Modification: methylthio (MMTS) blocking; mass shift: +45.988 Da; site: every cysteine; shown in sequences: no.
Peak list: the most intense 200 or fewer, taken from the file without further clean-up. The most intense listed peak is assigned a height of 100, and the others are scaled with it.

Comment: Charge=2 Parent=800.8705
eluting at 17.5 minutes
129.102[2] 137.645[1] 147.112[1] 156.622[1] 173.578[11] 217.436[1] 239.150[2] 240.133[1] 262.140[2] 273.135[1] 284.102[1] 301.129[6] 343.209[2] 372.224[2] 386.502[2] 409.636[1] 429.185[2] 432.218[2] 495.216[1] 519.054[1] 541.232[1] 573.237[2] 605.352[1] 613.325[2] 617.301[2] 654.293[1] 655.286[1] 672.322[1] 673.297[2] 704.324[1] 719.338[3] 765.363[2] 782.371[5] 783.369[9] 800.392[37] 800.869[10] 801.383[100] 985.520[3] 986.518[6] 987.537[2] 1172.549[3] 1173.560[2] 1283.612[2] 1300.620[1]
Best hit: YHQSGHEGVSSAVDK, probability 90%
Error: -0.8 ppm | Matched intensity: 14% | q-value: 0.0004 | Protein: CD151 antigen (Cd151, O35566) | Residues whose order the peaks leave open: S4-G5, H6-V13
Peak identities:
mz,ion
129.10,y1-H2O
147.11,y1
262.14,y2
273.14,a2
301.13,b2
429.19,b3
573.24,b5
719.34,y14²⁺
800.87,precursor²⁺
1172.55,y12
1173.56,y12 M+1
1300.62,y13

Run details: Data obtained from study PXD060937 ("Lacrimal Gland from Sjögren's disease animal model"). This one is from Mus musculus. The digesting enzyme was trypsin. Recorded with HCD fragmentation (instrument: Orbitrap Fusion ETD).